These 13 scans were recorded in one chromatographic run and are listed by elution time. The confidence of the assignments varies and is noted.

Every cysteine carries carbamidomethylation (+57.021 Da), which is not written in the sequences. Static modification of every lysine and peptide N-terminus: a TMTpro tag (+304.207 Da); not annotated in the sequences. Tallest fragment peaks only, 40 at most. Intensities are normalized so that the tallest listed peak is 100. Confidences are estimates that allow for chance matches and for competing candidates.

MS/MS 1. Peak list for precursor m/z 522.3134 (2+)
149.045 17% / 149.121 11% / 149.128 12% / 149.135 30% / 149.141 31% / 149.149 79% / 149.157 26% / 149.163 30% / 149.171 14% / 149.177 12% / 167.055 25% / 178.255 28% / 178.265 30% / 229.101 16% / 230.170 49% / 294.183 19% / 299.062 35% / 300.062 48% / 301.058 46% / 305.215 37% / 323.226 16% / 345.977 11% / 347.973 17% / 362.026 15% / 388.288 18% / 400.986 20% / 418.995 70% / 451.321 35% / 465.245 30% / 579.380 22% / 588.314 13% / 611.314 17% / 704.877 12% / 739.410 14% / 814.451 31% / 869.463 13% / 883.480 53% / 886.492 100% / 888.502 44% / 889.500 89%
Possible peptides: no peptide assigned

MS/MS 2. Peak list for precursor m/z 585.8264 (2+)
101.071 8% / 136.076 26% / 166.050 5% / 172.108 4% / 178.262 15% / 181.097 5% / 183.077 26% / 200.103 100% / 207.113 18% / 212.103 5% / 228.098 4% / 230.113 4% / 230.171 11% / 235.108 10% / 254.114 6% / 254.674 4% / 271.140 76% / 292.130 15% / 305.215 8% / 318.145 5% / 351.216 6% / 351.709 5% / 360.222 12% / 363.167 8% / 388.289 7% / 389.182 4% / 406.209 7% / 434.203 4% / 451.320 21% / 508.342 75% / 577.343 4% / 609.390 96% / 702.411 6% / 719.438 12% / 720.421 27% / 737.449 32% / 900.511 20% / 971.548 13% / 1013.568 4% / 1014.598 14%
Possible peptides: unknown

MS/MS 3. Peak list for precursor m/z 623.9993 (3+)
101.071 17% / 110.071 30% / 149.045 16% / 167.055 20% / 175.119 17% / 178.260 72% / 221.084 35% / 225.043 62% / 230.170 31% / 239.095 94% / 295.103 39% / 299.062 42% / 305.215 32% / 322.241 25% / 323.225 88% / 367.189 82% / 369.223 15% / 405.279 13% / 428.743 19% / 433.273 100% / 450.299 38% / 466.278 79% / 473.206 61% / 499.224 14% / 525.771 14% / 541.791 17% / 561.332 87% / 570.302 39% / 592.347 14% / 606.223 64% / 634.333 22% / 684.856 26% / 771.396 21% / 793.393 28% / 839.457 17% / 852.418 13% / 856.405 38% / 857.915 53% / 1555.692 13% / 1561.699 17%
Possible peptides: none found

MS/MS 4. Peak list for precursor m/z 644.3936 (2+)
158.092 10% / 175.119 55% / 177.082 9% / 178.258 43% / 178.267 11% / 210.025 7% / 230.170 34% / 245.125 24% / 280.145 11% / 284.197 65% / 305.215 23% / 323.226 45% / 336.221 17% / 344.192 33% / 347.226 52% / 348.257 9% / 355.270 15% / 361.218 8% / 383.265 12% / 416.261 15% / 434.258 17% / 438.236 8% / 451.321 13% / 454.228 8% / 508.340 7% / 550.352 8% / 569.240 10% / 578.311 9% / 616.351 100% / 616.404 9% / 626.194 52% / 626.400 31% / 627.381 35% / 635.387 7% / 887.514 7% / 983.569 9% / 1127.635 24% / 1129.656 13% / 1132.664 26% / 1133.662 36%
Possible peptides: unidentified

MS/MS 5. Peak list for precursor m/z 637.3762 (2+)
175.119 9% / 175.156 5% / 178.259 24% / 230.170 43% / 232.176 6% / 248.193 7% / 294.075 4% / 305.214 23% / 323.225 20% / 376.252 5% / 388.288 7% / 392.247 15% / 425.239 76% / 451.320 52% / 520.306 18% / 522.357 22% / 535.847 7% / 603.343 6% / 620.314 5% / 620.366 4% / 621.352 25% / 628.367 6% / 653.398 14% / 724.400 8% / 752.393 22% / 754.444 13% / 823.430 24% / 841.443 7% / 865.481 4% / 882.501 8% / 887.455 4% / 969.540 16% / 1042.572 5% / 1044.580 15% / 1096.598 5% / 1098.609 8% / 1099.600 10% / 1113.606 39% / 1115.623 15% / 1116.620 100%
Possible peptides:
1. SSAAMAK (30%)
Peaks accounted for:
175.119 9% none / 175.156 5% none / 178.259 24% none / 230.170 43% none / 232.176 6% none / 248.193 7% none / 294.075 4% none / 305.214 23% tag ion / 323.225 20% none / 376.252 5% none / 388.288 7% none / 392.247 15% b1 / 425.239 76% none / 451.320 52% y1 / 520.306 18% none / 522.357 22% y2 / 535.847 7% none / 603.343 6% b4-H2O / 620.314 5% none / 620.366 4% none / 621.352 25% b4 / 628.367 6% p-H2O++ / 653.398 14% y3 / 724.400 8% a5 / 752.393 22% b5 / 754.444 13% none / 823.430 24% b6 / 841.443 7% none / 865.481 4% y6-NH3 / 882.501 8% y6 / 887.455 4% none / 969.540 16% none / 1042.572 5% none / 1044.580 15% none / 1096.598 5% none / 1098.609 8% none / 1099.600 10% none / 1113.606 39% none / 1115.623 15% none / 1116.620 100% none

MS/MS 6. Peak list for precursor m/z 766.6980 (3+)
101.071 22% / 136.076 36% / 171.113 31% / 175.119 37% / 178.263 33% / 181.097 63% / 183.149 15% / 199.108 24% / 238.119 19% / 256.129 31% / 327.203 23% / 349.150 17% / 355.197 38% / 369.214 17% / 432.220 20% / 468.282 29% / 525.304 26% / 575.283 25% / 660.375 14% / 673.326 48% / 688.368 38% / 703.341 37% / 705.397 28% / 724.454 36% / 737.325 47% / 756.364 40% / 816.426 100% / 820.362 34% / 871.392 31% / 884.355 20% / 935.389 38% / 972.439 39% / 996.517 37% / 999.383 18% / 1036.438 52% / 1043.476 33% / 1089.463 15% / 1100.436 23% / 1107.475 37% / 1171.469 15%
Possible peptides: unassigned

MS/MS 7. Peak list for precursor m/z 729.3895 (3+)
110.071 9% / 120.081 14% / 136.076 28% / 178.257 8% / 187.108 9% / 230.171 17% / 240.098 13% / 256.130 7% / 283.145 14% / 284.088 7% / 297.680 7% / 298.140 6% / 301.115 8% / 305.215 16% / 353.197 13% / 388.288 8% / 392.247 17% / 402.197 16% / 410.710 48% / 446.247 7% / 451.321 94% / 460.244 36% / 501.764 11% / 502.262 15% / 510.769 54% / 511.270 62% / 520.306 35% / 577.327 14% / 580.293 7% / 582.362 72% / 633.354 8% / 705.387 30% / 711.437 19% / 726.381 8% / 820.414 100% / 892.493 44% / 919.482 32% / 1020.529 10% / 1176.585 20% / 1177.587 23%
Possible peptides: unassigned

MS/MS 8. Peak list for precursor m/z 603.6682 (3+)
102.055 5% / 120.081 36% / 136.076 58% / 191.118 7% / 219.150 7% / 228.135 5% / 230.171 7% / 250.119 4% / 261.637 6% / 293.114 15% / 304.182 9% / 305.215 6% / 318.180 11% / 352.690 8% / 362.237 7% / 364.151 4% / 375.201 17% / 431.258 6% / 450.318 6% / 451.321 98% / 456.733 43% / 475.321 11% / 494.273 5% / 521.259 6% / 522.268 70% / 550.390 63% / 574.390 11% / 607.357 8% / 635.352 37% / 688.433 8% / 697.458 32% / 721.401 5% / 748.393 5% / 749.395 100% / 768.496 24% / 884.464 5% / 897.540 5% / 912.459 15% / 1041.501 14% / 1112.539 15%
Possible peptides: no reliable match

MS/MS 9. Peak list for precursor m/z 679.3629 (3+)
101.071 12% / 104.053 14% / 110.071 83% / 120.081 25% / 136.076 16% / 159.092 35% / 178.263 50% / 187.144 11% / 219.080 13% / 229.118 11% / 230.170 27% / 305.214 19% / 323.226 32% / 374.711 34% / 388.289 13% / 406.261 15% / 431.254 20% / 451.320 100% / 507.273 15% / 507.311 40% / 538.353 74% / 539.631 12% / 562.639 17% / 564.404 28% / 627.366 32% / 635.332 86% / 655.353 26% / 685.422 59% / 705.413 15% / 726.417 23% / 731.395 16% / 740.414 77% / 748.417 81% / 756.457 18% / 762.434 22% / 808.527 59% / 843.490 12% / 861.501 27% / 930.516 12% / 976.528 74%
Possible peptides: unknown
Part of the spectrum fits: SDQLLDMSSAFSK [z=3] - y1 451.320, b2 507.273, y2 538.353, b3 635.332, y3 685.422, b4 748.417, y4 756.457, y5 843.490, b5 861.501, y6 930.516, b6 976.528

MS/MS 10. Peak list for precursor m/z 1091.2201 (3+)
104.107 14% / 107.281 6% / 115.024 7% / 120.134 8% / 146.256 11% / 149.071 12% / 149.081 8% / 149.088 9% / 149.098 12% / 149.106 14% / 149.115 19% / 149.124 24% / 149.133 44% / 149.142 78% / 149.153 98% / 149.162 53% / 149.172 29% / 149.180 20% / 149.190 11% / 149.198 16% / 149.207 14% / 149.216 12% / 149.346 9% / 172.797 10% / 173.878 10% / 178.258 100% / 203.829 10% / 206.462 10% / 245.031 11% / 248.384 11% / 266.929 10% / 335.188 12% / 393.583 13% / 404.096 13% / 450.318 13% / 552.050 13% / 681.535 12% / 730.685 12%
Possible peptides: unassigned

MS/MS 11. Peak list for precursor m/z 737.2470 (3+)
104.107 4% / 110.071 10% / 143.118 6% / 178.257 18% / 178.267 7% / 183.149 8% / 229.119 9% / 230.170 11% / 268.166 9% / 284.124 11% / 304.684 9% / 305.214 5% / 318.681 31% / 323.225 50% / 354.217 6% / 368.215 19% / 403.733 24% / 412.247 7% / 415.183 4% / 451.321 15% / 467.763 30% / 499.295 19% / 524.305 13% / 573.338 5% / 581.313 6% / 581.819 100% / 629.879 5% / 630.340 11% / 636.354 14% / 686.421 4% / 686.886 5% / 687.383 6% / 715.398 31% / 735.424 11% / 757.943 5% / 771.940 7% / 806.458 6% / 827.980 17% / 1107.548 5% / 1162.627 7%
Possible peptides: no confident match

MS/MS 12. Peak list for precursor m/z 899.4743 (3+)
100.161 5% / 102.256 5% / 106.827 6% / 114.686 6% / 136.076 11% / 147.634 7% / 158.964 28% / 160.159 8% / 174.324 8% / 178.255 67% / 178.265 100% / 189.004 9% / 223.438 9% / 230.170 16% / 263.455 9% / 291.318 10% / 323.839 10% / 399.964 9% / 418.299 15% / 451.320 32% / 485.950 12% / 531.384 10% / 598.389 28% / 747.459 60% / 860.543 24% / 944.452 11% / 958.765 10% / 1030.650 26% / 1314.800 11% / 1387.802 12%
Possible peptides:
1. LLTDILGIEDYNGDM(+15.99)DFK (90%)
Peaks accounted for:
100.161 5% none / 102.256 5% none / 106.827 6% none / 114.686 6% none / 136.076 11% imm(Y) / 147.634 7% none / 158.964 28% none / 160.159 8% none / 174.324 8% none / 178.255 67% none / 178.265 100% none / 189.004 9% none / 223.438 9% none / 230.170 16% none / 263.455 9% none / 291.318 10% none / 323.839 10% none / 399.964 9% none / 418.299 15% b1 / 451.320 32% y1 / 485.950 12% none / 531.384 10% b2 / 598.389 28% y2 / 747.459 60% b4 / 860.543 24% b5 / 944.452 11% none / 958.765 10% none / 1030.650 26% b7 / 1314.800 11% none / 1387.802 12% b10

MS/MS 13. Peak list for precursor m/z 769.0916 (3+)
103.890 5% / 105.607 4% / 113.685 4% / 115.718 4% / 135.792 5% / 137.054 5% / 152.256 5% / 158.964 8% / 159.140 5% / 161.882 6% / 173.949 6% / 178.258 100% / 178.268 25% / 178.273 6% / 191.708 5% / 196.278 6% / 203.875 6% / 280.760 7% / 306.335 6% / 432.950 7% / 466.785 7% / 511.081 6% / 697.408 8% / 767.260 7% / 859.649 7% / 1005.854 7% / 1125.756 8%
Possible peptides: unidentified

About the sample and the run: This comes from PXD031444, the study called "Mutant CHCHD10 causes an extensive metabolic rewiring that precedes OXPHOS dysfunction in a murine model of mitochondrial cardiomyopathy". The sample comes from Mus musculus. Sample details: material: heart. Cleaved with trypsin. Instrument: Orbitrap Fusion Lumos (fragmentation by HCD).